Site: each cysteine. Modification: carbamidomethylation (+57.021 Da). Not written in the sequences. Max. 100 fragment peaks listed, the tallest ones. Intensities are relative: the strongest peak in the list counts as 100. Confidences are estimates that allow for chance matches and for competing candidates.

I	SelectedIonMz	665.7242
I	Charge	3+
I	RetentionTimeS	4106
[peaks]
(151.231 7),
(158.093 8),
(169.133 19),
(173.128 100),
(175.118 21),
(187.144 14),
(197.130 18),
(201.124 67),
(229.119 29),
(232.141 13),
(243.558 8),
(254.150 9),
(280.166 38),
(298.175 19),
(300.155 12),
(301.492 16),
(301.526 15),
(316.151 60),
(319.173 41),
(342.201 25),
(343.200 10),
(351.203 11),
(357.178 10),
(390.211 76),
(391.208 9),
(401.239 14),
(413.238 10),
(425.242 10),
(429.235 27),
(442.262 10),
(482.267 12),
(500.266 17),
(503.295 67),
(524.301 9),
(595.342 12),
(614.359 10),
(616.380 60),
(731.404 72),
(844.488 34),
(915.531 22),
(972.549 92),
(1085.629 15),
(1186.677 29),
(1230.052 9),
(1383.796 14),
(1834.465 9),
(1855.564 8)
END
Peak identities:
y1 +R: 175.118
y2 +G: 232.141
y3 +S: 319.173
y4 +A: 390.211
y5 +I: 503.295
y6 +L: 616.380
y7 +D: 731.404
y8 +L: 844.488
y9 +A: 915.531
y10 +G: 972.549
y11 +I: 1085.629
y12 +T: 1186.677
b2 +TV: 201.124
b3 +D: 316.151
b4 +L: 429.235
y1-NH3: 158.093
b5-H2O: 524.301
b6-H2O: 595.342
a2: 173.128
a4: 401.239
int(PV-CO): 169.133
int(PV): 197.130
int(DL): 229.119
int(PVT-H2O): 280.166
int(PVT): 298.175
int(ALD): 300.155
int(DLI): 342.201
int(TIGA): 343.200
int(GALD): 357.178
int(DLIA): 413.238
Call: TVDLIAPVTIGALDLIASGR
Confidence in the match: high, 99%
Monoisotopic mass: 1994.1412 Da
Explained intensity: 84%
Bond coverage: 15 of 19
Residues whose order the peaks leave open: T1-V2, I5-V8

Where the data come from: Sample from Streptomyces peucetius subsp. caesius. The digest was prepared with trypsin. Note that the data were acquired on Q Exactive HF with HCD fragmentation.